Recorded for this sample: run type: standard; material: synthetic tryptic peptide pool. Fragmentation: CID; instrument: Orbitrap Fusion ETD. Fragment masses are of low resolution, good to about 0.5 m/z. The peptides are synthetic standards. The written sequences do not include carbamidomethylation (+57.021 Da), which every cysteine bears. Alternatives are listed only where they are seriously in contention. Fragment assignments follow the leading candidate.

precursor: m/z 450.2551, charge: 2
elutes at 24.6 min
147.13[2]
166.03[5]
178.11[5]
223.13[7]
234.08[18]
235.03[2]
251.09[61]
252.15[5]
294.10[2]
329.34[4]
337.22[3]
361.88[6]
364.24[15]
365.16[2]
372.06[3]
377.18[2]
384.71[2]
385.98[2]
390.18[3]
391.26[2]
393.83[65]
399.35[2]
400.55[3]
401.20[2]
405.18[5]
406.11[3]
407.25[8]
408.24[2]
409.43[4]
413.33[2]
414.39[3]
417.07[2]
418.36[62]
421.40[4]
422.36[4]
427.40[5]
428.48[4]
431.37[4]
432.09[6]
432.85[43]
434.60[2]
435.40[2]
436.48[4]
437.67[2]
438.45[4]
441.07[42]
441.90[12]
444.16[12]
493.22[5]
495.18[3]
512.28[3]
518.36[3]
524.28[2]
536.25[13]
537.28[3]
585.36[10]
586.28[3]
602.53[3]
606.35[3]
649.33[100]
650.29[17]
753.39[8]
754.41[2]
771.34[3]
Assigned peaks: 147.13: y1+, 294.10: y2+, 407.25: y3+, 536.25: y4+, 649.33: y5+, 393.83: y6++, 251.09: b2+, 364.24: b3+, 493.22: b4+, 606.35: b5+, 753.39: b6+, 390.18: y3-NH3+, 234.08: b2-NH3+, 223.13: a2+, 441.07: precursor-H2O++, 365.16: b3+ isotope, 408.24: y3+ isotope, 537.28: y4+ isotope, 650.29: y5+ isotope, 754.41: b6+ isotope
Likeliest peptide: LHLEIM[+15.9949]K (prob. 99%)
Elemental formula: C40H70N10O11S; Calculated mass: 898.4946 Da; Share of listed intensity explained: 59%; Cleavages seen: 6 of 6; Termini: one end was not made by the enzyme; Residues the ladder does not order: none